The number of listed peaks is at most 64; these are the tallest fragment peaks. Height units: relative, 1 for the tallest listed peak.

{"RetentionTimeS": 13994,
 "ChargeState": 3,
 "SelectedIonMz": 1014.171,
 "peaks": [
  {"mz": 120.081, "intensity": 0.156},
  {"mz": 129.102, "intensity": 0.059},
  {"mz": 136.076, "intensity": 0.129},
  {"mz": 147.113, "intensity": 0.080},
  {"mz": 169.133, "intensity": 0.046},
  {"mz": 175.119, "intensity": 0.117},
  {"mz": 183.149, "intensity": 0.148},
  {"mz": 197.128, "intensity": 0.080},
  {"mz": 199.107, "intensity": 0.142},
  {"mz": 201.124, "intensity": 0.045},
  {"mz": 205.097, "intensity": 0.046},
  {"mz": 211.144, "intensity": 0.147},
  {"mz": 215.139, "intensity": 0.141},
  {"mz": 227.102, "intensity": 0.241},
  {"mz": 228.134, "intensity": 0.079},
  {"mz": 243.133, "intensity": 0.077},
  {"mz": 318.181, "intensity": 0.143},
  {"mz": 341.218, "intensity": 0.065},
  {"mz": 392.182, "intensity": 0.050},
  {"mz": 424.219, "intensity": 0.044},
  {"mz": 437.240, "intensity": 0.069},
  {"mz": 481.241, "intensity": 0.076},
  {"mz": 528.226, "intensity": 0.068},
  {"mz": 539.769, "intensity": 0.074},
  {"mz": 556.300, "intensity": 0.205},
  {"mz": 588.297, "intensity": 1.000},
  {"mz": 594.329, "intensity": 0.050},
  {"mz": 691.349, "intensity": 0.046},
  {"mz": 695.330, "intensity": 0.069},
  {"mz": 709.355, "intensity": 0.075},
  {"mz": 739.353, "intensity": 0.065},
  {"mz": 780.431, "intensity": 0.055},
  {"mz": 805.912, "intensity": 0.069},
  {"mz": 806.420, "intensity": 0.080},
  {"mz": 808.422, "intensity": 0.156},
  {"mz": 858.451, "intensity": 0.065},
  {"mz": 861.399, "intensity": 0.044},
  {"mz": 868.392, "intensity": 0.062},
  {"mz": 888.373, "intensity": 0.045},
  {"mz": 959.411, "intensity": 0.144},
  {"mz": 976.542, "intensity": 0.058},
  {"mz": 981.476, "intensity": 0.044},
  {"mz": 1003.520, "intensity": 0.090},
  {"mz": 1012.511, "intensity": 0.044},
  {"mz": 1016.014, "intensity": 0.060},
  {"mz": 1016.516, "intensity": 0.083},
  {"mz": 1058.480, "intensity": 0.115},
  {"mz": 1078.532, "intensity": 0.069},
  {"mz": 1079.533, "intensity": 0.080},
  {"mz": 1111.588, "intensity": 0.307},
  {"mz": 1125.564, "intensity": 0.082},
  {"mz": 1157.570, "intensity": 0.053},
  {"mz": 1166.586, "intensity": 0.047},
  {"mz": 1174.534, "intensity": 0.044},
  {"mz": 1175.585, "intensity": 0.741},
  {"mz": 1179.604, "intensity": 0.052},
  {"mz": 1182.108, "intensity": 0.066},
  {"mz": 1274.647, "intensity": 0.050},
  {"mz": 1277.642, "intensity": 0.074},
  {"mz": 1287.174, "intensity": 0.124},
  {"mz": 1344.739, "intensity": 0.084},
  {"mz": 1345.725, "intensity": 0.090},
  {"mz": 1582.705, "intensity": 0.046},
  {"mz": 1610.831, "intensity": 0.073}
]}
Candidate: GFIYLDVPISDDSC[Carbamidomethyl]IAVPPLEGFVM[Oxidation]NR
Match confidence: 99%
Not ruled out: none
Chemical formula: C137H210N32O42S2; Monoisotopic mass: 3039.4722 Da; Bonds covered: 14 of 26; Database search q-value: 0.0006
Peak annotations:
120.081: imm(F)
136.076: imm(Y)
169.133: internal VP-CO
175.119: y1
183.149: internal PI-CO
197.128: internal VP
201.124: internal IS
205.097: b2
211.144: internal PI
215.139: internal LE-CO
243.133: internal LE
318.181: b3
392.182: internal YLD
424.219: internal FIY
437.240: internal PPLE
481.241: b4
528.226: internal PISDD
539.769: y9++
556.300: y10-CH4SO++
588.297: y10++
594.329: b5
691.349: b6-H2O
709.355: b6
739.353: y6
780.431: a7
808.422: b7
868.392: y7
981.476: y8
1078.532: y9
1079.533: y9 13C
1111.588: y10-CH4SO
1157.570: y10-H2O
1175.585: y10
1274.647: y11
1582.705: b14

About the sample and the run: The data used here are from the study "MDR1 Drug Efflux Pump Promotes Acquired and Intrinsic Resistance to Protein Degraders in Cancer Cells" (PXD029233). The material is from Homo sapiens. Experimental condition: strain: SUM159; material: cancer cells; resistance: MZ1-resistant; extract: total proteome. Protease for the digest: trypsin. Dissociation method: HCD.